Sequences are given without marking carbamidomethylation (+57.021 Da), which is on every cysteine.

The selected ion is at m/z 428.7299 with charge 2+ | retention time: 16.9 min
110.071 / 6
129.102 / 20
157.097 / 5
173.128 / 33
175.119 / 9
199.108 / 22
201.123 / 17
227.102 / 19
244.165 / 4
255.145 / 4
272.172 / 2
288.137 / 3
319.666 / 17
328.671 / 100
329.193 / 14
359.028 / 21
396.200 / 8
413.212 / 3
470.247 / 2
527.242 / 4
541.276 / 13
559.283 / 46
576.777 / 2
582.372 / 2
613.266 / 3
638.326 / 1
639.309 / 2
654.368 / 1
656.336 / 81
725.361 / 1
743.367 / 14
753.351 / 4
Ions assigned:
- 175.119: y1 +R
- 272.172: y2 +P
- 329.193: y3 +G
- 559.283: y5 +ET
- 656.336: y6 +P
- 328.671: y6^2
- 743.367: y7 +S
- 201.123: b2 +LS
- 255.145: y2-NH3
- 413.212: y4-NH3
- 541.276: y5-H2O
- 638.326: y6-H2O
- 639.309: y6-NH3
- 319.666: y6-H2O^2
- 725.361: y7-H2O
- 173.128: a2
- 199.108: int PE-CO
- 227.102: int PE
Peptide matches: {"LSPETGPR": 0.99}
Chemical formula: C36H61N11O13
Share of listed intensity explained: 82%
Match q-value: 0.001
Source protein: Plexin-A1 (PLXNA1, Q9UIW2)
Residues: 869-876
Measured neutral mass: 855.445 Da
Order not fixed by the main ion series: E4-T5

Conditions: Sample: Homo sapiens. Proteins were cut into peptides with trypsin. The fragmentation method was HCD.